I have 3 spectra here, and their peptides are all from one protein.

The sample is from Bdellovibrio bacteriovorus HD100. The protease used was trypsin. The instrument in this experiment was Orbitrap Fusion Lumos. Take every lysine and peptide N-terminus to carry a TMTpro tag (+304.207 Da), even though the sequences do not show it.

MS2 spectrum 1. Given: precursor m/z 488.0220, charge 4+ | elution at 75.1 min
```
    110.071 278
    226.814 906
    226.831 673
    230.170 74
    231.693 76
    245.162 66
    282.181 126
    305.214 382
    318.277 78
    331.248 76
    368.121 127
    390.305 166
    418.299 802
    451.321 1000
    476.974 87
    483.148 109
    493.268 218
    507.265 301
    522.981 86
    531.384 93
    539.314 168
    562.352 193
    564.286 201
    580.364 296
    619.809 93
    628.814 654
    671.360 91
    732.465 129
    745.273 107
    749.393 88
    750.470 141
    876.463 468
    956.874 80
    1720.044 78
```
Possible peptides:
  ILDDDHWGLEK [confident, 99%]
Annotation: 110.07 imm H, 305.21 cleaved tag, 368.12 int DDH, 390.31 a1+, 418.30 b1+, 451.32 y1+, 483.15 int DDDH, 507.27 b6++, 531.38 b2+, 562.35 y2-H2O+, 580.36 y2+, 619.81 b8-H2O++, 628.81 b8++, 732.47 y4-H2O+, 750.47 y4+, 876.46 b5+

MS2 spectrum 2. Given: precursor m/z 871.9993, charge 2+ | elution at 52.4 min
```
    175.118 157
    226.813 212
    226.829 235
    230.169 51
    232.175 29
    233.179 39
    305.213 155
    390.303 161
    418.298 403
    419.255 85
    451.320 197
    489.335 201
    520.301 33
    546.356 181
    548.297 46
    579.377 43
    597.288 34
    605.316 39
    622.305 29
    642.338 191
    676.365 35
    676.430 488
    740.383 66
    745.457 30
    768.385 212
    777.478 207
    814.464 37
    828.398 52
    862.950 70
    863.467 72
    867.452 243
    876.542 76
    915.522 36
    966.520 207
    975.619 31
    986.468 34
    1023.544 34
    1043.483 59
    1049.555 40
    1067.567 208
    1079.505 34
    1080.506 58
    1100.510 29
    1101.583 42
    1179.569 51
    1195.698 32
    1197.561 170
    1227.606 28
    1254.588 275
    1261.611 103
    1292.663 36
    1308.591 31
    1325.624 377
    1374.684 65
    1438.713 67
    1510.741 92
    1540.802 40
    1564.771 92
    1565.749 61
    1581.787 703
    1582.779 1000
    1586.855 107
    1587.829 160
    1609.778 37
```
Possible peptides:
  NEGYVVTPQK [confident, 99%]
Annotation: 305.21 cleaved tag, 419.26 b1+, 451.32 y1+, 520.30 a2+, 548.30 b2+, 579.38 y2+, 605.32 b3+, 676.43 y3+, 768.39 b4+, 777.48 y4+, 867.45 b5+, 876.54 y5+, 966.52 b6+, 975.62 y6+, 1049.56 b7-H2O+, 1067.57 b7+, 1195.70 y8+

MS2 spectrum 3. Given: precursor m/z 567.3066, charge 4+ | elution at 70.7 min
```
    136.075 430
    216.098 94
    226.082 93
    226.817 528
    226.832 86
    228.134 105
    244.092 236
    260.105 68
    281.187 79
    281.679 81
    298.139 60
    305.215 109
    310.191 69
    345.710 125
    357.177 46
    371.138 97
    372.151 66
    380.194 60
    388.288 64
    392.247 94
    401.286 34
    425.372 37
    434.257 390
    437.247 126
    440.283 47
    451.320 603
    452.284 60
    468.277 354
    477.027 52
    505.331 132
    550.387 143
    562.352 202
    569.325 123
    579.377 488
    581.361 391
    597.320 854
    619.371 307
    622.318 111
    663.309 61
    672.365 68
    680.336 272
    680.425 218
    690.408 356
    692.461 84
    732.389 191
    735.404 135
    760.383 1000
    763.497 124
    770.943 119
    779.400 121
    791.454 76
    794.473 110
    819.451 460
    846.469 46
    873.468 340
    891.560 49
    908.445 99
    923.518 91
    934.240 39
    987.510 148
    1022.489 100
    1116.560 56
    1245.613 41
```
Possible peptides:
  EYYLNEQMQAIQK [confident, 99%]
Annotation: 136.08 imm Y, 216.10 int NE-CO, 226.08 int NE-H2O, 228.13 int LN, 244.09 int NE, 260.11 int QM, 281.68 y2-NH3++, 305.22 cleaved tag, 357.18 int LNE, 372.15 int NEQ, 434.26 b1+, 451.32 y1+, 562.35 y2-NH3+, 569.33 a2+, 579.38 y2+, 597.32 b2+, 692.46 y3+, 732.39 a3+, 760.38 b3+, 763.50 y4+, 873.47 b4+, 891.56 y5+, 987.51 b5+, 1116.56 b6+
Another precursor seems to contribute: YIVNEVQDVYR (3+), giving 581.36 b2+, 680.34 y5+, 680.43 b3+, 779.40 y6+, 794.47 b4+, 908.45 y7+, 923.52 b5+, 1022.49 y8+

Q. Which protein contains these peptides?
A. Lon protease (lon, Q6MH16).

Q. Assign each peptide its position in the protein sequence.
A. EYYLNEQMQAIQK (225-237), ILDDDHWGLEK (317-327), NEGYVVTPQK (594-603).

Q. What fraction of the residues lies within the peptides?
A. A total of 34 of 831 residues (4%).